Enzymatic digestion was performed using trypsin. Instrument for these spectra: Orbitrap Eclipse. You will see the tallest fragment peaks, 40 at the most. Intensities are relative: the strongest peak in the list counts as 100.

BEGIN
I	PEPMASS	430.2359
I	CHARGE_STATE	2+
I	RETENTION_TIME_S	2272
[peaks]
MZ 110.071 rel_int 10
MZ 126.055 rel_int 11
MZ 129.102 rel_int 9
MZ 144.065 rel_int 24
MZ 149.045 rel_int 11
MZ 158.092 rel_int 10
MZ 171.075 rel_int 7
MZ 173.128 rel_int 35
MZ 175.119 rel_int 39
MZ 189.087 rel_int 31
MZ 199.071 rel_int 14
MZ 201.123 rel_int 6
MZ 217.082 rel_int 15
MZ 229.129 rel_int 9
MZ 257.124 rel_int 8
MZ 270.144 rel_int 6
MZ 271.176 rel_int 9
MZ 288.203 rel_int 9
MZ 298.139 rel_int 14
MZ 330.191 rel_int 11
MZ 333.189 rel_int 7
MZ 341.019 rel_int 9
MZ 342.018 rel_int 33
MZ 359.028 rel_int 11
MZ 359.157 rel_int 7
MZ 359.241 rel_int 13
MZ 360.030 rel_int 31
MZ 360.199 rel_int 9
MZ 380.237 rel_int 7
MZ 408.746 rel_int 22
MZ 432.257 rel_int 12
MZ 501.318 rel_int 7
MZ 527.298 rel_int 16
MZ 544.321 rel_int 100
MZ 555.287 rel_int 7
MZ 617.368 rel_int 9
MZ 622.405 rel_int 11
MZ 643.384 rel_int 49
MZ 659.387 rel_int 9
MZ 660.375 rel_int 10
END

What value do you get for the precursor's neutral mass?
M = (m/z − 1.00728) × 2 = 858.457 Da.

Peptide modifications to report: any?
No modifications to list.

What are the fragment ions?
175.119  y1 +R
288.203  y2 +L
359.241  y3 +A
544.321  y5 +NA
643.384  y6 +V
217.082  b2 +DT
158.092  y1-17
271.176  y2-17
527.298  y5-17
199.071  b2-18
298.139  b3-18
189.087  a2
173.128  internal TV-28
201.123  internal TV
257.124  internal NAA

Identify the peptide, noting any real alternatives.
- DTVNAALR, 99%

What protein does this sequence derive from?
Putative antitoxin VapB51 (vapB51, I6WXS6), residues 27 to 34.

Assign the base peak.
m/z 544.321 = y5; the last 5 residues (NAALR), charge 1+.

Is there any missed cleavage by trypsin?
None were missed.